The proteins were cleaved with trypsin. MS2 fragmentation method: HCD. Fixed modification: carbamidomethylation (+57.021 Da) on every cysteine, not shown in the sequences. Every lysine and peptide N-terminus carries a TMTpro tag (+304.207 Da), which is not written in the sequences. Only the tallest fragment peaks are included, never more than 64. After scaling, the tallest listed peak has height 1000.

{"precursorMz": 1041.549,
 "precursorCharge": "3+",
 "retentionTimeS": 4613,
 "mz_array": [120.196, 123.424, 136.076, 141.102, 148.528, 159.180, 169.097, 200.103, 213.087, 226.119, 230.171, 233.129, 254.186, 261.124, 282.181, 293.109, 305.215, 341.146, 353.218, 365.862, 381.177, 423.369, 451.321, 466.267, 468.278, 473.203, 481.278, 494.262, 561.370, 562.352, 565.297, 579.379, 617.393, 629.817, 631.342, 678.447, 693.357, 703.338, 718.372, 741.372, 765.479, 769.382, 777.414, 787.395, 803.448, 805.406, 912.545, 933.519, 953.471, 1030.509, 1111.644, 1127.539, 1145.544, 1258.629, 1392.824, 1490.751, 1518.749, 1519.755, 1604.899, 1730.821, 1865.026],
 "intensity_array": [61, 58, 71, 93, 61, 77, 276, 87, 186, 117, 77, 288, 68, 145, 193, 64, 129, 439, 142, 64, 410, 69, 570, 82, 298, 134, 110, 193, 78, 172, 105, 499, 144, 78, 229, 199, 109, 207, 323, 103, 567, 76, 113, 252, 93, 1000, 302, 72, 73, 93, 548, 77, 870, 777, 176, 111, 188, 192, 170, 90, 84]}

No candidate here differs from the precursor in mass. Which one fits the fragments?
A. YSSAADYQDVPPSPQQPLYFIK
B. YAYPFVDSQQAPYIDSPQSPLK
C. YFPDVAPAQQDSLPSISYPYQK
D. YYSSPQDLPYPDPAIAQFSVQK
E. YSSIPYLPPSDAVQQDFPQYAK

Candidate D. The matched b and y ions number 2 for A, 2 for B, 3 for C, 18 for D and 2 for E.

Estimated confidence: high, 99%
Identified fragments: 136.076 imm. Y, 141.102 int PA-CO, 169.097 int PA, 200.103 int AQ, 213.087 int PD, 226.119 int PQ, 233.129 int PY-CO, 261.124 int PY, 282.181 int PAI, 305.215 intact tag, 341.146 int PQD, 353.218 int PAIA, 381.177 int PDPA, 451.321 y1, 468.278 b1, 473.203 int PYPD, 481.278 int PAIAQ, 494.262 int PDPAI, 561.370 y2-H2O, 562.352 y2-NH3, 565.297 int PDPAIA, 579.379 y2, 631.342 b2, 678.447 y3, 718.372 b3, 765.479 y4, 777.414 a4, 787.395 b4-H2O, 805.406 b4, 912.545 y5, 1030.509 b6, 1111.644 y7, 1127.539 b7-H2O, 1145.544 b7, 1258.629 b8, 1392.824 y10, 1490.751 a10, 1518.749 b10, 1519.755 b10 isotope, 1604.899 y12, 1730.821 b12, 1865.026 y14